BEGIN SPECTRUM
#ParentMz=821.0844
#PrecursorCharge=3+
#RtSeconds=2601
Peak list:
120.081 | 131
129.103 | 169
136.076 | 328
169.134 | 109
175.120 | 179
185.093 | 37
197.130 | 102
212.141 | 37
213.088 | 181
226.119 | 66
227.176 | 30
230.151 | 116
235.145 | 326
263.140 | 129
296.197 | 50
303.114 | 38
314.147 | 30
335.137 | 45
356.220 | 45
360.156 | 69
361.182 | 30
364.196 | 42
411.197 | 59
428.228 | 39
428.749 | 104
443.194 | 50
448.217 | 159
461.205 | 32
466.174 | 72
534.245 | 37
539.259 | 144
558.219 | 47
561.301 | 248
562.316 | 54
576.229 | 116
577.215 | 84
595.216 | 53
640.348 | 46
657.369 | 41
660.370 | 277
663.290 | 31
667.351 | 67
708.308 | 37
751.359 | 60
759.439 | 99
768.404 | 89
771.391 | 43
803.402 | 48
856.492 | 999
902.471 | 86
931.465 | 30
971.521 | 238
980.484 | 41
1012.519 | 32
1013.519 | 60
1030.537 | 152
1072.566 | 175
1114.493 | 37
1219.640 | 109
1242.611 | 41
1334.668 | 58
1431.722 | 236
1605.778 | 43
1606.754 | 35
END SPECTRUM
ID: VYTKPQGQQPDFTDPVVLSADR
ID confidence: 0.99
Alternatives: n/a
Molecular formula: C109H169N29O36 | Theoretical neutral mass: 2460.2285 Da | Precursor error: +1.2 ppm | Intensity explained: 79% | Neutral mass: 2460.231 Da
Ion assignments: y8 = 856.49, imm. Y = 136.08, a2 = 235.15, y6 = 660.37, y5 = 561.30, y9 = 971.52, y13 = 1431.72, int. PD = 213.09, y1 = 175.12, y10 = 1072.57, y4 = 448.22, b9 = 1030.54, int. PQGQQ = 539.26, imm. F = 120.08, b2 = 263.14, int. TK = 230.15, int. PDFTD = 576.23, int. PV-CO = 169.13, y11 = 1219.64, y8++ = 428.75, int. PV = 197.13, y7 = 759.44, b8 = 902.47, int. PDF = 360.16, int. PQ = 226.12, b9-NH3 = 1013.52, int. PQGQ = 411.20, y12 = 1334.67, int. PVV = 296.20, y14-H2O++ = 771.39, b11 = 1242.61, int. TK-H2O = 212.14, int. PD-CO = 185.09, b9-H2O = 1012.52, int. PDFT = 461.21, y3 = 361.18, int. QGQ = 314.15

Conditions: Proteins were cut into peptides with trypsin. Spectra were acquired by HCD fragmentation.